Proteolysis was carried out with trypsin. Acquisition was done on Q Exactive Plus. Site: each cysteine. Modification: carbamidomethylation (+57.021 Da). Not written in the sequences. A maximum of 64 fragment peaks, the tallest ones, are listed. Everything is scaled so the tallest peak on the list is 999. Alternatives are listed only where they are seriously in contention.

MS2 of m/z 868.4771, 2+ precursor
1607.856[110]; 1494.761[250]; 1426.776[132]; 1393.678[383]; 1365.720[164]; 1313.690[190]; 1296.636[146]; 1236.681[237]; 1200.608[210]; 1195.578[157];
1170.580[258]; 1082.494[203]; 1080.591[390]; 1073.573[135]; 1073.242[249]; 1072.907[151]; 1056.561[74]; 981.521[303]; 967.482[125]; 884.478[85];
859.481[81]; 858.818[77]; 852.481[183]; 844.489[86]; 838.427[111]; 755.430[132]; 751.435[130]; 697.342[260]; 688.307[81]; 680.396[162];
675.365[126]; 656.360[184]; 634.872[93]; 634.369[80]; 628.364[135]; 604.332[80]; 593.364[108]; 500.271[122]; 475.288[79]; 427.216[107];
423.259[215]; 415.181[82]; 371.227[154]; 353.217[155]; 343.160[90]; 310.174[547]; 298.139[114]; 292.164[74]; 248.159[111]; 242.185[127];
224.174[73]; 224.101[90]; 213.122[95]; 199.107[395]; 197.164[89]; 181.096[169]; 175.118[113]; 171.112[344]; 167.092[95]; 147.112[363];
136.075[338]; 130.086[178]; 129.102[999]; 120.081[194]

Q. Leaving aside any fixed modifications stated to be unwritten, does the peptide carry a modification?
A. No, nothing to report.

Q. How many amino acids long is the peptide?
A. Its length is 16 residues.

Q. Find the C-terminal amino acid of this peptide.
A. It is lysine (K).

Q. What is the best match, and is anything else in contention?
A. KLEEGVVETASGLLYK
Estimated confidence: near certain

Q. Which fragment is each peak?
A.
- 129.102: y1-H2O
- 130.086: y1-NH3
- 136.075: imm(Y)
- 147.112: y1
- 171.112: internal GL
- 224.174: b2-H2O
- 242.185: b2
- 292.164: y2-H2O
- 310.174: y2
- 353.217: b3-H2O
- 371.227: b3
- 415.181: internal EEGV
- 423.259: y3
- 500.271: b4
- 593.364: y5
- 628.364: a6
- 656.360: b6
- 680.396: y6
- 751.435: y7
- 755.430: b7
- 852.481: y8
- 859.481: p-H2O(2+)
- 884.478: b8
- 981.521: y9
- 1056.561: b10
- 1080.591: y10
- 1200.608: b12
- 1236.681: y12
- 1313.690: b13
- 1365.720: y13
- 1426.776: b14
- 1494.761: y14
- 1607.856: y15
Probable co-eluting peptide: GSPTPTLDEYAENITK, charge 2, m/z 868.42; its peaks: y2 248.159, b4 343.160, y4 475.288, y5 604.332, y6 675.365, y7 838.427, y9 1082.494, y10 1195.578, y11 1296.636, y12 1393.678